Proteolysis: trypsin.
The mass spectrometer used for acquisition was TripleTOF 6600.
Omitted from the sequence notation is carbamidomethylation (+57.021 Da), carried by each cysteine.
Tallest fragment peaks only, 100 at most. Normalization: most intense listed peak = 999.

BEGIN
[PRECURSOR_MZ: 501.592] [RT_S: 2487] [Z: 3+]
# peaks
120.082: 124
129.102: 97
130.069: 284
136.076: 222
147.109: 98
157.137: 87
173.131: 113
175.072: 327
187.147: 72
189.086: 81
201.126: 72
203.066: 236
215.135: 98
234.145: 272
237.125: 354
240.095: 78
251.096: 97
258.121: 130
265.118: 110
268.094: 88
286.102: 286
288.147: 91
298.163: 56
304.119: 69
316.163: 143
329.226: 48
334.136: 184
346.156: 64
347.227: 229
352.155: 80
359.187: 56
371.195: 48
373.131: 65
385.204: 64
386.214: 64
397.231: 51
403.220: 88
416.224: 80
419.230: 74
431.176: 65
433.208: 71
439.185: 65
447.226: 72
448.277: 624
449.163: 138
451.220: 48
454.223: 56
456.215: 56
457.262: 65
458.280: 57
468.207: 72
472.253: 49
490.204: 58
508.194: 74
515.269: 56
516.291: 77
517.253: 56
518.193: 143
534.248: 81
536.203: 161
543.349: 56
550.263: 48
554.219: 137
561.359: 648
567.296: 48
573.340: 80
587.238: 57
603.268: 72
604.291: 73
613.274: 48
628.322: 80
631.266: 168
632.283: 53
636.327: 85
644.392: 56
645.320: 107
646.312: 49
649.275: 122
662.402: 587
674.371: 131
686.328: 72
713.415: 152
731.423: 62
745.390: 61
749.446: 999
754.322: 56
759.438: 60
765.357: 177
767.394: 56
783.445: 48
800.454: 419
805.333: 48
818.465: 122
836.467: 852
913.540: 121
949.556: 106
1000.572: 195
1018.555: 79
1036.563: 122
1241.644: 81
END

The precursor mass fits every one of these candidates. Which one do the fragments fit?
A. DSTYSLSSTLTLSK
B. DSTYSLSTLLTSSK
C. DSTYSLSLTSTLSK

Answer: A
Totals of matched b and y ions: 12 for A, 8 for B and 10 for C.

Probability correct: 0.99
Annotation: y2 at 234.145, y3 at 347.227, y4 at 448.277, y5 at 561.359, y6 at 662.402, y7 at 749.446, y8 at 836.467, y9 at 949.556, b2 at 203.066, b3 at 304.119, b5 at 554.219, b7 at 754.322, y1-H2O at 129.102, y5-H2O at 543.349, y6-H2O at 644.392, y7-H2O at 731.423, y8-H2O at 818.465, b3-H2O at 286.102, b4-H2O at 449.163, b5-H2O at 536.203, b6-H2O at 649.275, a2 at 175.072, int ST at 189.086, int TY-CO at 237.125, int TY at 265.118, int STLT at 403.220, int STYS at 439.185, int YSLS at 451.220, Imm-Y at 136.076